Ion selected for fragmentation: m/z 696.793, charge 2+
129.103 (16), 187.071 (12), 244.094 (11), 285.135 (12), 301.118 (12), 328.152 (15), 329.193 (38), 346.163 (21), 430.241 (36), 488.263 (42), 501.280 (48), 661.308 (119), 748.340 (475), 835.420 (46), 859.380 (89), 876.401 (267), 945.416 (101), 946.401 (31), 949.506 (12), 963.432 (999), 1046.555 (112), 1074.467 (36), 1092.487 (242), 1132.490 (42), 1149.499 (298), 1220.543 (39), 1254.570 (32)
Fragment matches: y(9)+ 963.43, y(7)+ 748.34, y(11)+ 1149.50, y(8)+ 876.40, y(10)+ 1092.49, y(6)+ 661.31, y(9)-H2O+ 945.42, y(8)-NH3+ 859.38, y(5)+ 501.28, y(11)-NH3+ 1132.49, y(12)+ 1220.54, y(3)+ 329.19, y(10)-H2O+ 1074.47, y(4)+ 430.24, y(9)-NH3+ 946.40, int DA 187.07, b(4)+ 301.12, b(3)+ 244.09
Suggested sequence: GDAGQ(+0.98)SQSC(+57.02)ATGPR
Reliability: 99%
Modified residues: deamidation on Q5 and carbamidomethylation on C9; Monoisotopic mass: 1391.5736 Da; Taxon: Homo sapiens

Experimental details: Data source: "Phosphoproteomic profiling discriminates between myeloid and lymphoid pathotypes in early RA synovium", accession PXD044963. Sample species: Homo sapiens. Recorded for this sample: material: synovial tissue biopsy; clinical group: rheumatoid arthritis, lymphoid pathotype; treatment: none (treatment-naive); extract: total proteome. Enzymatic digestion was performed using trypsin. For these measurements the instrument was Q Exactive.